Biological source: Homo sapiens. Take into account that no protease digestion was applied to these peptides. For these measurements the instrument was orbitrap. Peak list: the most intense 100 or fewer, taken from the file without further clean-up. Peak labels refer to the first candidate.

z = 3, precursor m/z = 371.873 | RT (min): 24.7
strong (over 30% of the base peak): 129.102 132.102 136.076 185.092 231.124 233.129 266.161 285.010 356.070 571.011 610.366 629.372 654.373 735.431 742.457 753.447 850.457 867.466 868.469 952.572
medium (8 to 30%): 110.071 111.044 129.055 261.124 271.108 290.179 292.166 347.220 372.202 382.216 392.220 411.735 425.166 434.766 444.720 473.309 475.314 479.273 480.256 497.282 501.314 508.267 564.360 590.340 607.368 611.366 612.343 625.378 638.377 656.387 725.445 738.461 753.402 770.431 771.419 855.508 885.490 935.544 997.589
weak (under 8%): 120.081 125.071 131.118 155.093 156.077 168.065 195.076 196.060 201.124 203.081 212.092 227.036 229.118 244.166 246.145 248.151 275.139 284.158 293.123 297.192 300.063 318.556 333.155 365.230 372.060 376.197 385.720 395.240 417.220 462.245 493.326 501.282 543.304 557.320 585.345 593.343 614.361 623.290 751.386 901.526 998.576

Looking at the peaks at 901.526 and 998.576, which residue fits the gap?
Subtraction gives 97.050, which matches the residue mass of proline (P) (97.053).

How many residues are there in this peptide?
9 amino acid residues.

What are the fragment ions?
- 132.10: y1
- 246.15: y2
- 473.31: y4
- 610.37: y5
- 738.46: y6
- 901.53: y7
- 998.58: y8
- 229.12: y2-NH3
- 593.34: y5-NH3
- 195.08: b2-H2O
- 623.29: b5-H2O
- 751.39: b6-H2O
- 376.20: b6-H2O²⁺
- 850.46: b7-H2O
- 185.09: a2
- 110.07: Imm-H
- 136.08: Imm-Y
- 611.37: y5 13C

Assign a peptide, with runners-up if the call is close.
DPYKHKVNI [confident, 99%]

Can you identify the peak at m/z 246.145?
The ion y2 gives the peak at m/z 246.145; it corresponds to the last 2 residues (NI), charge 1+.

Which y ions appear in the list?
y1, y2, y4, y5, y6, y7 and y8.